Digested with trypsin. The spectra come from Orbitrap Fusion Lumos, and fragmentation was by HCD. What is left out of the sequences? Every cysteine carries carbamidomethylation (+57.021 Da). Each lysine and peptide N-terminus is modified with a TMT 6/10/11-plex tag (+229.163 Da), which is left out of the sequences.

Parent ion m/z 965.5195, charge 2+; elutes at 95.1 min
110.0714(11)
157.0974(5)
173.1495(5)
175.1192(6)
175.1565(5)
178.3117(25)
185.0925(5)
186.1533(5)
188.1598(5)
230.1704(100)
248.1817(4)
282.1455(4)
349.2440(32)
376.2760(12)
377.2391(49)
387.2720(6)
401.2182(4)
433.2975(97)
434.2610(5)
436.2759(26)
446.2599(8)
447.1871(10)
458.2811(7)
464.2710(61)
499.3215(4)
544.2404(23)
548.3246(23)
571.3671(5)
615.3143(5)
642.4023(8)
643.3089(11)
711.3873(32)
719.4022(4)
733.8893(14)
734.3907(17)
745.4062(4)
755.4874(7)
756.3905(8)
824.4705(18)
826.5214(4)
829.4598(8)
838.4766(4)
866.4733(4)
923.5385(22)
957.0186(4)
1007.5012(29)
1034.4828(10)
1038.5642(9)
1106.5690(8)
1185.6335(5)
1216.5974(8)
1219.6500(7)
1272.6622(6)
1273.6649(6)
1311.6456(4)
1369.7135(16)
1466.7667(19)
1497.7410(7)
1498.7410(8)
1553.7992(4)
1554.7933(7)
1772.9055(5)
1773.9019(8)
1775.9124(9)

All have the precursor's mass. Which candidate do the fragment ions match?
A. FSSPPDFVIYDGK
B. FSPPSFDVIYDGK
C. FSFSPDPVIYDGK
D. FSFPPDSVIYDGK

(B)
Tally of matched b and y ions: 18 for A, 20 for B, 16 for C and 16 for D.

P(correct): 0.99
Annotated peaks:
376.28 y1+
433.30 y2+
548.32 y3+
711.39 y4+
824.47 y5+
923.54 y6+
1038.56 y7+
1185.63 y8+
1272.66 y9+
1369.71 y10+
1466.77 y11+
733.89 y11++
1553.80 y12+
377.24 b1+
464.27 b2+
745.41 b5+
1007.50 b7+
1106.57 b8+
1219.65 b9+
1497.74 b11+
446.26 b2-H2O+
349.24 a1+
436.28 a2+
957.02 precursor-NH3++
157.10 SP-CO internal
185.09 SP internal
282.15 SPP internal
447.19 PSFD internal
544.24 PPSFD internal
643.31 PPSFDV internal
230.17 intact tag
734.39 y11++ iso1
1273.66 y9+ iso1
1498.74 b11+ iso1
1554.79 y12+ iso1